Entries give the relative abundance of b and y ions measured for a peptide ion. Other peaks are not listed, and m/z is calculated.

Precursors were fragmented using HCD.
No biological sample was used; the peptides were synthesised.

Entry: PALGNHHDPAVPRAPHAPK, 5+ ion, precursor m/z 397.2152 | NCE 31
  147.113 | 0.29 (y1)
  169.097 | 0.45 (b2)
  244.166 | 1.00 (y2)
  281.468 | 0.06 (b8^3)
  282.181 | 0.04 (b3)
  291.840 | 0.01 (y8^3)
  313.819 | 0.01 (b9^3)
  315.203 | 0.20 (y3)
  339.203 | 0.01 (b4)
  364.185 | 0.04 (b7^2)
  380.893 | 0.05 (y11^3)
  421.699 | 0.48 (b8^2)
  437.256 | 0.35 (y8^2)
  453.246 | 0.03 (b5)
  454.906 | 0.01 (b13^3)
  464.921 | 0.03 (y13^3)
  470.225 | 0.10 (b9^2)
  478.585 | 0.03 (b14^3)
  486.791 | 0.07 (y9^2)
  505.744 | 0.09 (b10^2)
  510.608 | 0.04 (y14^3)
  510.936 | 0.03 (b15^3)
  522.309 | 0.08 (y10^2)
  549.314 | 0.01 (y5)
  567.629 | 0.05 (y16^3)
  570.835 | 0.20 (y11^2)
  590.305 | 0.09 (b6)
  605.324 | 0.03 (y17^3)
  620.352 | 0.03 (y6)
  628.349 | 0.03 (y12^2)
  681.855 | 0.04 (b13^2)
  696.878 | 0.05 (y13^2)
  717.373 | 0.04 (b14^2)
  727.363 | 0.02 (b7)
  765.408 | 0.01 (y14^2)
  842.390 | 0.09 (b8)
  873.505 | 0.09 (y8)
  1140.664 | 0.04 (y11)

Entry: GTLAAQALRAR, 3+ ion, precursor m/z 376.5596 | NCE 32
  159.076 | 0.06 (b2)
  175.119 | 0.07 (y1)
  246.156 | 0.03 (y2)
  293.693 | 0.02 (y5^2)
  357.722 | 0.08 (y6^2)
  393.241 | 0.42 (y7^2)
  428.759 | 1.00 (y8^2)
  485.301 | 0.46 (y9^2)
  515.341 | 0.02 (y4)
  586.378 | 0.04 (y5)
  714.437 | 0.02 (y6)
  785.474 | 0.02 (y7)

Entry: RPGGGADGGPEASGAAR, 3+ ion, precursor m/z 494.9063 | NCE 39
  175.119 | 0.20 (y1)
  246.156 | 0.04 (y2)
  248.635 | 0.03 (b6^2)
  254.161 | 0.05 (b2)
  306.148 | 0.05 (b7^2)
  317.193 | 0.04 (y3)
  334.659 | 0.08 (b8^2)
  363.170 | 0.05 (b9^2)
  368.204 | 0.02 (b4)
  374.215 | 0.28 (y4)
  379.693 | 0.08 (y8^2)
  411.696 | 0.05 (b10^2)
  425.226 | 0.09 (b5)
  461.247 | 0.59 (y5)
  476.218 | 0.01 (b11^2)
  496.263 | 0.13 (b6)
  532.284 | 0.66 (y6)
  611.290 | 0.27 (b7)
  661.326 | 0.38 (y7)
  668.311 | 0.14 (b8)
  725.333 | 1.00 (b9)
  758.379 | 0.11 (y8)
  815.401 | 0.02 (y9)
  951.428 | 0.06 (b11)

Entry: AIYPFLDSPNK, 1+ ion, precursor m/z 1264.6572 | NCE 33
  147.113 | 0.02 (y1)
  185.128 | 0.05 (b2)
  261.156 | 0.10 (y2)
  348.192 | 0.10 (b3)
  358.208 | 0.67 (y3)
  445.241 | 0.82 (y4)
  560.267 | 0.53 (y5)
  592.313 | 0.06 (b5)
  673.352 | 0.26 (y6)
  705.397 | 0.05 (b6)
  820.420 | 0.09 (y7)
  907.456 | 0.07 (b8)
  917.473 | 1.00 (y8)
  1080.536 | 0.34 (y9)
  1193.620 | 0.02 (y10)

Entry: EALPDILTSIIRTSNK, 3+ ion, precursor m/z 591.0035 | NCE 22
  201.087 | 0.08 (b2)
  314.171 | 0.05 (b3)
  510.296 | 0.05 (y9^2)
  566.838 | 0.13 (y10^2)
  623.380 | 0.05 (y11^2)
  680.893 | 0.07 (y12^2)
  729.420 | 1.00 (y13^2)
  785.962 | 0.10 (y14^2)

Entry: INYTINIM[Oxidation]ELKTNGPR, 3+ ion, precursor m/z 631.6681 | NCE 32
  175.119 | 0.07 (y1)
  228.134 | 1.00 (b2)
  272.172 | 0.03 (y2)
  391.198 | 0.10 (b3)
  393.235 | 0.02 (y7^2)
  457.756 | 0.01 (y8^2)
  492.245 | 0.10 (b4)
  531.274 | 0.16 (y9^2)
  544.284 | 0.36 (y5)
  587.816 | 0.22 (y10^2)
  605.329 | 0.04 (b5)
  644.838 | 0.65 (y11^2)
  672.379 | 0.26 (y6)
  701.380 | 0.59 (y12^2)
  719.372 | 0.03 (b6)
  751.903 | 0.71 (y13^2)
  785.463 | 0.18 (y7)
  811.416 | 0.02 (b14^2)
  833.435 | 0.61 (y14^2)
  890.457 | 0.27 (y15^2)
  914.505 | 0.22 (y8)
  1061.541 | 0.25 (y9)
  1174.625 | 0.09 (y10)
  1288.668 | 0.14 (y11)
  1401.752 | 0.03 (y12)
  1502.800 | 0.02 (y13)

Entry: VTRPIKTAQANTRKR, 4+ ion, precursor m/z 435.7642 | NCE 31
  175.119 | 0.18 (y1)
  201.123 | 0.03 (b2)
  303.214 | 0.02 (y2)
  315.518 | 0.02 (y8^3)
  337.706 | 0.02 (y5^2)
  348.232 | 0.03 (b6^2)
  349.200 | 0.04 (y9^3)
  357.224 | 0.10 (b3)
  373.225 | 0.14 (y6^2)
  391.899 | 0.04 (y10^3)
  398.756 | 0.13 (b7^2)
  434.274 | 0.02 (b8^2)
  437.254 | 0.44 (y7^2)
  454.277 | 0.02 (b4)
  461.944 | 0.04 (y12^3)
  472.773 | 0.79 (y8^2)
  513.978 | 0.12 (y13^3)
  522.646 | 0.03 (b14^3)
  523.297 | 1.00 (y9^2)
  547.660 | 0.83 (y14^3)
  567.361 | 0.19 (b5)
  587.344 | 0.11 (y10^2)
  692.413 | 0.04 (y12^2)
  695.456 | 0.17 (b6)

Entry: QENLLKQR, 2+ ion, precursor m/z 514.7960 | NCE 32
  175.119 | 0.35 (y1)
  258.108 | 0.20 (b2)
  303.178 | 0.55 (y2)
  329.224 | 0.08 (y5^2)
  372.151 | 0.12 (b3)
  386.245 | 0.24 (y6^2)
  431.272 | 0.89 (y3)
  450.767 | 0.09 (y7^2)
  485.235 | 0.08 (b4)
  544.357 | 0.98 (y4)
  657.441 | 0.35 (y5)
  771.484 | 1.00 (y6)
  900.526 | 0.20 (y7)

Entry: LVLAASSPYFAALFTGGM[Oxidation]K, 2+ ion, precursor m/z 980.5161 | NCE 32
  147.113 | 0.02 (y1)
  213.160 | 1.00 (b2)
  294.148 | 0.03 (y2)
  326.244 | 0.51 (b3)
  351.170 | 0.04 (y3)
  397.281 | 0.26 (b4)
  408.191 | 0.25 (y4)
  468.318 | 0.11 (b5)
  509.239 | 0.29 (y5)
  555.350 | 0.05 (b6)
  642.382 | 0.02 (b7)
  656.307 | 0.34 (y6)
  659.829 | 0.07 (y12^2)
  769.391 | 0.19 (y7)
  840.428 | 0.21 (y8)
  911.466 | 0.24 (y9)
  1058.534 | 0.16 (y10)
  1191.641 | 0.02 (b12)
  1221.597 | 0.06 (y11)
  1318.650 | 0.62 (y12)
  1405.682 | 0.16 (y13)
  1492.714 | 0.19 (y14)
  1563.751 | 0.12 (y15)
  1634.788 | 0.06 (y16)
  1747.872 | 0.02 (y17)

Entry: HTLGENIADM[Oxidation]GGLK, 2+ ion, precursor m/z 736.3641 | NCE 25
  147.113 | 0.09 (y1)
  239.114 | 1.00 (b2)
  260.197 | 0.03 (y2)
  317.218 | 0.03 (y3)
  352.198 | 0.11 (b3)
  374.240 | 0.06 (y4)
  409.219 | 0.04 (b4)
  521.275 | 0.28 (y5)
  538.262 | 0.10 (b5)
  560.769 | 0.02 (y11^2)
  578.259 | 0.02 (b11^2)
  606.769 | 0.03 (b12^2)
  636.302 | 0.09 (y6)
  652.305 | 0.06 (b6)
  663.311 | 0.01 (b13^2)
  667.835 | 0.14 (y13^2)
  707.339 | 0.19 (y7)
  765.389 | 0.14 (b7)
  820.423 | 0.06 (y8)
  836.426 | 0.07 (b8)
  934.466 | 0.14 (y9)
  951.453 | 0.22 (b9)
  1063.509 | 0.05 (y10)
  1098.488 | 0.03 (b10)
  1120.530 | 0.37 (y11)
  1155.510 | 0.01 (b11)
  1212.531 | 0.05 (b12)
  1233.614 | 0.75 (y12)
  1325.615 | 0.10 (b13)
  1334.662 | 0.27 (y13)

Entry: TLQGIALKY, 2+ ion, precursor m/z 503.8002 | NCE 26
  182.081 | 0.16 (y1)
  215.139 | 0.51 (b2)
  310.176 | 0.28 (y2)
  343.198 | 0.12 (b3)
  396.734 | 0.26 (y7^2)
  400.219 | 0.05 (b4)
  413.263 | 0.02 (b8^2)
  423.260 | 0.10 (y3)
  453.276 | 0.07 (y8^2)
  494.297 | 0.20 (y4)
  513.303 | 0.06 (b5)
  584.340 | 0.07 (b6)
  607.381 | 0.06 (y5)
  664.403 | 0.60 (y6)
  697.424 | 0.09 (b7)
  792.461 | 1.00 (y7)
  825.519 | 0.03 (b8)
  905.545 | 0.03 (y8)